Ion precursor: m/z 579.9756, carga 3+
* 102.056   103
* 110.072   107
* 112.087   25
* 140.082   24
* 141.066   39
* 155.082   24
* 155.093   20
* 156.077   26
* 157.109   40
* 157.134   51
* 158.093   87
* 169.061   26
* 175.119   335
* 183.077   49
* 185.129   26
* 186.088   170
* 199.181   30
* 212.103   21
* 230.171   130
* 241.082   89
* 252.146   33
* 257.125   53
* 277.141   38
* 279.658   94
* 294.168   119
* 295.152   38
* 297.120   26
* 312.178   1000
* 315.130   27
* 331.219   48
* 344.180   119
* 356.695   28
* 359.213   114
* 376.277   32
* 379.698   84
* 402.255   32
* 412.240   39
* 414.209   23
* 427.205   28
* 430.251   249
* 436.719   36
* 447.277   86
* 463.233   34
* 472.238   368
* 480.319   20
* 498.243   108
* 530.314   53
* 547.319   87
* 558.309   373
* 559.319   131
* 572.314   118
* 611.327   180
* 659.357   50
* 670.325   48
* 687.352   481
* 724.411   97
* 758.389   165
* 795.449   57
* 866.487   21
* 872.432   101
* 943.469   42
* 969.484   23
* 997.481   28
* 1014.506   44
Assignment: [+229.1629]-EAQEANAAILADHR
Estimated confidence: confident, 99%
Other contenders: none
Mods: a TMT 6/10/11-plex tag on the N-terminus
Intensity explained: 73%
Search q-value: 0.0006
Source protein: Uveal autoantigen with coiled-coil domains and ankyrin repeats (Uaca, Q8CGB3)
Neutral mass: 1736.905 Da
Stretches of unproven order: none
Fragment annotation:
175.119	y1
312.178	y2
427.205	y3
498.243	y4
611.327	y5
724.411	y6
795.449	y7
866.487	y8
359.213	b1
430.251	b2
558.309	b3
687.352	b4
758.389	b5
872.432	b6
943.469	b7
1014.506	b8
157.109	y1-H2O
158.093	y1-NH3
294.168	y2-H2O
295.152	y2-NH3
412.240	b2-H2O
670.325	b4-NH3
997.481	b8-NH3
331.219	a1
402.255	a2
530.314	a3
659.357	a4
157.134	internal AI-CO
185.129	internal AI
186.088	internal AN
257.125	internal ANA
297.120	internal EAN-H2O
315.130	internal EAN
102.056	imm(E)
110.072	imm(H)
112.087	imm(R-NH3)
230.171	whole tag

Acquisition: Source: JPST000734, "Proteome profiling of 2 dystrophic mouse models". Organism of origin: Mus musculus. The protease here was trypsin. Instrument: Q Exactive; fragmentation: HCD.